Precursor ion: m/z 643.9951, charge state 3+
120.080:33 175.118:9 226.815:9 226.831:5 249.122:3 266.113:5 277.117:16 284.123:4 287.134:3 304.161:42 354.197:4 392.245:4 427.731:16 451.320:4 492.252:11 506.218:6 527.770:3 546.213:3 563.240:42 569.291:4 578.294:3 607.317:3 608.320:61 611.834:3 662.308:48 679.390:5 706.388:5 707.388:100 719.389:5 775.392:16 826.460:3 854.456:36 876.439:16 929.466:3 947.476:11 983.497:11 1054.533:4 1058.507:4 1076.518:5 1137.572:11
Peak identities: [(707.388, "b4"), (608.320, "b3"), (662.308, "y6"), (563.240, "y5"), (304.161, "y2"), (854.456, "b5"), (120.080, "immonium F"), (876.439, "y8"), (775.392, "y7"), (277.117, "int(FE)"), (947.476, "y9"), (983.497, "b6"), (1137.572, "b8-H2O"), (175.118, "y1"), (506.218, "y4"), (679.390, "a4"), (1076.518, "y10"), (1054.533, "b7"), (392.245, "b1"), (1058.507, "y10-H2O"), (826.460, "a5"), (546.213, "y5-NH3"), (249.122, "int(FE-CO)"), (929.466, "y9-H2O"), (287.134, "y2-NH3")]
Best candidate: [+304.2071]-STDVFEATLVGSDER
Assignment confidence: confident
Matched intensity: 86%
Bonds covered: 12 of 14
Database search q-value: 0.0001
From protein: Probable periplasmic serine endoprotease DegP-like (algY, Q6MJH7)
Residues: 132-146
Measured neutral mass: 1928.963 Da
Residues whose order the peaks leave open: T2-D3, S12-D13

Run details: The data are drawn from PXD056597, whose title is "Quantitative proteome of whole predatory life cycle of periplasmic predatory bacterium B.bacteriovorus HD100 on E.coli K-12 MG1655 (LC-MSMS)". Derived from Bdellovibrio bacteriovorus HD100. Conditions of this sample: strain: HD100 and K-12 MG1655; material: cell pellet; genotype: wild type; medium: Ca/HEPES buffer. Protease for the digest: trypsin. Acquired on Orbitrap Fusion Lumos.